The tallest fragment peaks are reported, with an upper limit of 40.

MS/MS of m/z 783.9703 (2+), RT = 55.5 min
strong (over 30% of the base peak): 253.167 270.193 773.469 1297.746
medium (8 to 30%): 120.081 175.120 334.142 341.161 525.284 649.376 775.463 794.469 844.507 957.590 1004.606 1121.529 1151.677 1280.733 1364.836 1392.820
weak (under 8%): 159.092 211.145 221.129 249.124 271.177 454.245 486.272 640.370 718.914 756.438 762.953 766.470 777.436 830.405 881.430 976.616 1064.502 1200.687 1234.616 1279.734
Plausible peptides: {"LRPGWLAPLFQLR": 0.99}
Calculated mass: 1565.9195 Da; Intensity explained: 85%; Bonds covered: 9 of 12; Protein: Amphoterin-induced protein 3 (AMIGO3, Q86WK7); Location: 76-88; Organism: Homo sapiens; Order not shown by the fragments: L1-R2, G4-W5, P8-L9
Fragment matches:
175.120 → y1
773.469 → y6
844.507 → y7
957.590 → y8
1200.687 → y10
1297.746 → y11
649.376 → y11^2+
270.193 → b2
794.469 → b7
1004.606 → b9
1151.677 → b10
1279.734 → b11
640.370 → b11^2+
1392.820 → b12
271.177 → y2-NH3
756.438 → y6-NH3
718.914 → y12-NH3^2+
253.167 → b2-NH3
777.436 → b7-NH3
766.470 → a7
976.616 → a9
775.463 → precursor-NH3^2+
211.145 → internal PL
341.161 → internal PGW
454.245 → internal PGWL
486.272 → internal PLFQ
525.284 → internal PGWLA
120.081 → imm F
159.092 → imm W
1280.733 → b11 isotope

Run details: The sample was prepared from Homo sapiens. Digested with trypsin. The data were collected using HCD fragmentation.